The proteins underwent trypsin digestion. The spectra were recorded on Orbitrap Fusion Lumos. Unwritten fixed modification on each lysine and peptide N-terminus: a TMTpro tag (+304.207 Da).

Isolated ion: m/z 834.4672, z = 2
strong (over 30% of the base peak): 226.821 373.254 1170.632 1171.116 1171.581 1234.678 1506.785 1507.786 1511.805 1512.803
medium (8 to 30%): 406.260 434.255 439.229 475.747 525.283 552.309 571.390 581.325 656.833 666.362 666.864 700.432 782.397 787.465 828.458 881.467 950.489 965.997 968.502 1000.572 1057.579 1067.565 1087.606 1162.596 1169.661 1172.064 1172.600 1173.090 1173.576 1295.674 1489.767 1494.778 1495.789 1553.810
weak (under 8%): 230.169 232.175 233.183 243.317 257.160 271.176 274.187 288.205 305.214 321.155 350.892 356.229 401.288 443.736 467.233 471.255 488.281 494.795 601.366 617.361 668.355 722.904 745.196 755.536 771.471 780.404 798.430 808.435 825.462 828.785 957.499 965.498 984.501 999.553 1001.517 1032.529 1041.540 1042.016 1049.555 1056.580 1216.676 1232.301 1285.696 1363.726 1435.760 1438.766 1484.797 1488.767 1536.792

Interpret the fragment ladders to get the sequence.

The neutral mass is 1666.920 Da for the 2+ precursor at m/z 834.4672.

Start at 19.018 (water plus a proton) and follow the y series from the C-terminus:
y2 274.187: +255.169 = a mass that would fit R + V
y3 373.254: +99.067 = V
y4 488.281: +115.027 = D
y5 601.366: +113.085 = L/I
y6 700.432: +99.066 = V
y7 787.465: +87.033 = S
y9 1000.572: +213.107 = a mass that would fit G + R, or N + V
y10 1087.606: +87.034 = S
y11 1234.678: +147.072 = F
Difference between MH+ and the last y ion: 433.25 = E with the terminal +304.21

b series, N-terminal residue first, counted from a proton (1.007):
b1 434.255: +433.248 = E with the terminal +304.21
b2 581.325: +147.070 = F
b3 668.355: +87.030 = S
b4 782.397: +114.042 = N
b5 881.467: +99.070 = V
b6 968.502: +87.035 = S
b7 1067.565: +99.063 = V
b9 1295.674: +228.109 = a mass that would fit D + L/I, or E + V, or M + P
Between the last b ion and the whole peptide (MH+ - H2O): 354.24 = a stretch that the mass alone does not identify

These steps get as far as EFSNVSVLDV(255.169 Da), leaving the gaps open. Mass does not tell L from I, so L stands for either.

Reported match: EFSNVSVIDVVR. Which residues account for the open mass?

VR accounts for the 255.169 gap (calc. 255.170).
Peptide mass: 1666.921 Da (calculated).

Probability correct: 0.99
Assigned peaks:
y3 373.25
y11 1234.68
b1 434.26
b9 1295.67
b4 782.40
b5 881.47
y10 1087.61
y7 787.47
a1 406.26
b6 968.50
y9 1000.57
b2 581.33
b6-H2O 950.49
b7 1067.57
y6 700.43
y5 601.37
parent-H2O++ 825.46
b3 668.36
b7-H2O 1049.56
y2-NH3 257.16
tag ion 305.21
y4 488.28
y4-NH3 471.26
y3-NH3 356.23
y2 274.19